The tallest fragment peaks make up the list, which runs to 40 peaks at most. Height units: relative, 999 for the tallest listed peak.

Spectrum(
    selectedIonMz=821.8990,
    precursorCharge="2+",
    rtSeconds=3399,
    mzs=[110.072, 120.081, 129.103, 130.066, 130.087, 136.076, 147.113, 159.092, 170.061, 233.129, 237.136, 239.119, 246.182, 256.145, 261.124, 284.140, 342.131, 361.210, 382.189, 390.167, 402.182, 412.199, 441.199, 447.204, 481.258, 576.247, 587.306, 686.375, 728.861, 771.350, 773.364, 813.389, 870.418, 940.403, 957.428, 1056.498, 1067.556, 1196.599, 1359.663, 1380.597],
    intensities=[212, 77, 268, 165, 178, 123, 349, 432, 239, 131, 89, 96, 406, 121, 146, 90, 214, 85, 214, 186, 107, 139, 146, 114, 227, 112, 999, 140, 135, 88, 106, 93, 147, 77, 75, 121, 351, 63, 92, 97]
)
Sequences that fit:
* WPYEPFHVPEDVK (0.99)
Modifications: none
Chemical formula: C80H107N17O21
Precursor mass error: +0.4 ppm
Explained intensity: 84%
Cleavages seen: 9 of 12
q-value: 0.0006
Observed mass: 1641.783 Da
Fragment assignments: 110.07 immonium H; 120.08 immonium F; 129.10 y1-H2O; 130.09 y1-NH3; 136.08 immonium Y; 147.11 y1; 159.09 immonium W; 233.13 internal-PY-CO; 237.14 internal-HV; 246.18 y2; 256.15 a2; 261.12 internal-PY; 284.14 b2; 342.13 internal-PED; 361.21 y3; 382.19 internal-PFH; 390.17 internal-PYE; 441.20 internal-VPED; 447.20 b3; 481.26 internal-PFHV; 576.25 b4; 587.31 y5; 686.38 y6; 728.86 y12(2+); 771.35 internal-PYEPFH; 813.39 precursor-NH3(2+); 957.43 b7; 1056.50 b8; 1067.56 y9; 1196.60 y10; 1359.66 y11

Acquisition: The sample was digested using trypsin. Fragmentation was carried out by HCD.